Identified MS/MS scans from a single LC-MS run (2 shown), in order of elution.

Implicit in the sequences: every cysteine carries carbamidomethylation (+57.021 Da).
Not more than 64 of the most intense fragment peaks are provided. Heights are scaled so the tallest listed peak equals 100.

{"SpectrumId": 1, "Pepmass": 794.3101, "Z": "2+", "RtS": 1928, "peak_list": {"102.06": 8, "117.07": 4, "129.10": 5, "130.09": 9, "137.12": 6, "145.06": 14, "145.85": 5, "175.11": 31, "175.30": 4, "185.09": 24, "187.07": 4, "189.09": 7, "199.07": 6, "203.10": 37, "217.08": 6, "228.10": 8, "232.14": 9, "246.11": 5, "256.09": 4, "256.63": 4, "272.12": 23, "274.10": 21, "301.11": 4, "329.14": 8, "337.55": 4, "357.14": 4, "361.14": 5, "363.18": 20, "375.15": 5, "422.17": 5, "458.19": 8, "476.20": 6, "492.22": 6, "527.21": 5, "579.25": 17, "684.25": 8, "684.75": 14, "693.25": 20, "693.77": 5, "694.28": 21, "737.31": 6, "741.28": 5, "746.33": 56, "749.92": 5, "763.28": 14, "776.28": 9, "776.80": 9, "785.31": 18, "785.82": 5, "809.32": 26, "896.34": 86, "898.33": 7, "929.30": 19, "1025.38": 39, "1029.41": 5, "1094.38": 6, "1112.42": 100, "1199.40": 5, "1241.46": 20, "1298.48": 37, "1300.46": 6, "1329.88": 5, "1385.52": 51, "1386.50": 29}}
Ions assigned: 232.14: y2 +GR, 363.18: y3 +M, 492.22: y4 +E, 579.25: y5 +S, 694.28: y6 +D, 809.32: y7 +D, 896.34: y8 +S, 1025.38: y9 +E, 1112.42: y10 +S, 1241.46: y11 +E, 1298.48: y12 +G, 1385.52: y13 +S, 693.25: y13^2+, 203.10: b2 +TT, 476.20: b5 +SGE, 684.25: y13-H2O^2+, 684.75: y13-NH3^2+, 185.09: b2-H2O, 272.12: b3-H2O, 329.14: b4-H2O, 458.19: b5-H2O, 175.11: a2, 785.31: precursor-H2O^2+, 117.07: SG-CO internal, 145.06: SG internal, 187.07: GE internal, 189.09: TS internal, 199.07: ES-H2O internal, 217.08: ES internal, 228.10: TSG-H2O internal, 246.11: TSG internal, 256.09: SGE-H2O internal, 274.10: SGE internal, 361.14: SGES internal, 375.15: TSGE internal, 102.06: Imm-E
Possible identities:
#1 TTSGESESDDSEMGR, probability 0.99
Chemical formula: C58H94N18O32S
Calculated mass: 1586.6002 Da

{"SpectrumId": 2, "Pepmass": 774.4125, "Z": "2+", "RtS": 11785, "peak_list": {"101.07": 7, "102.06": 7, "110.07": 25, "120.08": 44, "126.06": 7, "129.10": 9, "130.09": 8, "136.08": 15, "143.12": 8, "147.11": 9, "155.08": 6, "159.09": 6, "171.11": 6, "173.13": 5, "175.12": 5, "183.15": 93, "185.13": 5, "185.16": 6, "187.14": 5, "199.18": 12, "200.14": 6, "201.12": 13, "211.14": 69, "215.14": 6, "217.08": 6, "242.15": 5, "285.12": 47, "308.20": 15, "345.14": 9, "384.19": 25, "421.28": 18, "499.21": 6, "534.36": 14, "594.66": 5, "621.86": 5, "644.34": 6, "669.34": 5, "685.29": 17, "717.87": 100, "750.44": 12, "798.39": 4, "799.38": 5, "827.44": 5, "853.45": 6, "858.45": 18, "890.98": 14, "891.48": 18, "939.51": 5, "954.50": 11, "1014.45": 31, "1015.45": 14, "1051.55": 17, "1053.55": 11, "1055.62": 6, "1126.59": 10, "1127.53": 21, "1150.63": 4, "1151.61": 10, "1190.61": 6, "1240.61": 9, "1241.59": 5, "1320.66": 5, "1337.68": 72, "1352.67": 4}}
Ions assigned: 285.12: y2 +HE, 384.19: y3 +V, 499.21: y4 +D, 685.29: y5 +W, 798.39: y6 +I, 1014.45: y8 +SE, 1127.53: y9 +L, 1240.61: y10 +L, 1337.68: y11 +P, 669.34: y11^2+, 717.87: y12^2+ +P, 211.14: b2 +LP, 308.20: b3 +P, 421.28: b4 +L, 534.36: b5 +L, 750.44: b7 +SE, 183.15: a2, 173.13: LS-CO internal, 201.12: LS internal, 217.08: SE internal, 102.06: Imm-E, 110.07: Imm-H, 159.09: Imm-W
Possible identities:
#1 LPPLLSEIWDVHE, probability 0.99
Chemical formula: C73H110N16O21
Calculated mass: 1546.8031 Da

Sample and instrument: Organism: Homo sapiens. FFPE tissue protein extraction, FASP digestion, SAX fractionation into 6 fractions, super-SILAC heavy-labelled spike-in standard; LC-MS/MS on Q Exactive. Recorded for this sample: material: prostate tissue, FFPE radical prostatectomy; extract: whole cell protein extract, FASP digest; method: super-SILAC spike-in, SAX fractionation, Q Exactive. The fragmentation method was HCD.